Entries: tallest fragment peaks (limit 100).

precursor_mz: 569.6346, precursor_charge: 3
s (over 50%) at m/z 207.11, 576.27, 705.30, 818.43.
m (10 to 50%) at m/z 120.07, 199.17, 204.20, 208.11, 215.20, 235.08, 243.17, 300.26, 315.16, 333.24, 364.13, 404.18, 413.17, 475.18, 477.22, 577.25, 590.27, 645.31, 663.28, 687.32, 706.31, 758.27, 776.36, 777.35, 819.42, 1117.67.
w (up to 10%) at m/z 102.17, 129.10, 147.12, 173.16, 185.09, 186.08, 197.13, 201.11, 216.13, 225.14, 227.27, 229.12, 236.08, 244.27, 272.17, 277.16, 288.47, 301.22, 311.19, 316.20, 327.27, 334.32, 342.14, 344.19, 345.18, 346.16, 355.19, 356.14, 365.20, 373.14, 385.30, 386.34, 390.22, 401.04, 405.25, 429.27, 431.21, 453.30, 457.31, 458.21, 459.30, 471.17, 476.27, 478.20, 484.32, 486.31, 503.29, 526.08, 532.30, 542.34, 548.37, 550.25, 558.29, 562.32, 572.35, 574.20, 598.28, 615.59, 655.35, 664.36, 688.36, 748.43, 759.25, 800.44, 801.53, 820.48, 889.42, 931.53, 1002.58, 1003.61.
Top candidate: SFELIDAILETAAEGK
Confidence: secure, 99%
Alternatives: none in contention
Modifications: none
Chemical formula: C76H123N17O27
Error: +2.7 ppm
Matched intensity: 62%
Bond coverage: 12 of 15
Protein's organism: Salmonella phage
Precursor neutral mass: 1705.882 Da
What each peak is:
y1 +K	147.12
y2 +G	204.20
y3 +E	333.24
y4 +A	404.18
y5 +A	475.18
y6 +T	576.27
y8 +LE	818.43
y9 +I	931.53
y11 +DA	1117.67
b2 +SF	235.08
b3 +E	364.13
b4 +L	477.22
b5 +I	590.27
b7 +DA	776.36
b8 +I	889.42
y1-H2O	129.10
y2-H2O	186.08
y3-H2O	315.16
y6-H2O	558.29
y8-H2O	800.44
b3-H2O	346.16
b4-H2O	459.30
b5-H2O	572.35
b7-H2O	758.27
a2	207.11
a5	562.32
b6-H2O or y7-H2O	687.32
y7 or b6	705.30
imm. F	120.07
b3 13C	365.20
y4 13C	405.25
y5 13C	476.27
b4 13C	478.20
y6 13C	577.25
b7-H2O 13C	759.25
b7 13C	777.35
y8-H2O 13C	801.53
y8 13C	819.42

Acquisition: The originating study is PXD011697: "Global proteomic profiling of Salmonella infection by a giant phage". In terms of species, the sample is from Salmonella phage SPN3US. Conditions of this sample: material: cells; medium: M9CA medium with glucose. Protease: trypsin. Note that the instrument was Orbitrap Fusion Lumos. MS2 resolution: low (0.5 m/z tolerance).